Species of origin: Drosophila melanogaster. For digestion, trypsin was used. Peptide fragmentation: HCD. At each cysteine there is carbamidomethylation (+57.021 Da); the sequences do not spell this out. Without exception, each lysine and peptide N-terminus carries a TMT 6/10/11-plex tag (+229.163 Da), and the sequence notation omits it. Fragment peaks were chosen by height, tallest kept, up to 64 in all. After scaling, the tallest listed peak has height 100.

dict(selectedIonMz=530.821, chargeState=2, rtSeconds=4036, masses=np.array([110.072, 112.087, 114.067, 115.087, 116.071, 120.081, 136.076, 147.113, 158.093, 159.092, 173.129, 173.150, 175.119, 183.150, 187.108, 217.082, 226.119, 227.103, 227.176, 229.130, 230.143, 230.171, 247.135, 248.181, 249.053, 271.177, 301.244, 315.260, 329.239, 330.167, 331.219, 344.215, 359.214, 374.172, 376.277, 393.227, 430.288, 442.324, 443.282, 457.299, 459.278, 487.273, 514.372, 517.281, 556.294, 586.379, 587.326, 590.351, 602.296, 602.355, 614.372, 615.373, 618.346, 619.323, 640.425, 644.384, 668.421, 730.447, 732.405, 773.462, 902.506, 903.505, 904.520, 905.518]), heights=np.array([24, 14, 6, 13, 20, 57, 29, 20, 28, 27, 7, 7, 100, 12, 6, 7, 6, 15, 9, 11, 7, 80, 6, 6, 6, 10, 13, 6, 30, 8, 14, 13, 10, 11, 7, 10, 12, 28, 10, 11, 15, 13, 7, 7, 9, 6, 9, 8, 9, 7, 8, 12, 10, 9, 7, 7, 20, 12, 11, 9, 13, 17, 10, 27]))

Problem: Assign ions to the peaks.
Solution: 175.12: y1; 393.23: y3; 619.32: y5; 732.41: y6; 329.24: b1; 442.32: b2; 668.42: b4; 158.09: y1-NH3; 229.13: y2-NH3; 602.30: y5-NH3; 301.24: a1; 640.43: a4; 374.17: PEF internal; 112.09: imm R-NH3; 120.08: imm F; 230.17: tag ion

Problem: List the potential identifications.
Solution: VLPEFAR
Confidence: 85%
Lower-ranked matches: none

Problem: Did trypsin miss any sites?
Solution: No missed sites.

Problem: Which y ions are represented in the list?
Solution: y1, y3, y5 and y6.

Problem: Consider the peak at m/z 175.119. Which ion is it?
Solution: The signal at m/z 175.119 corresponds to y1, namely the last residue (R), charge 1+.

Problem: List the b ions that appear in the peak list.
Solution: b1, b2 and b4.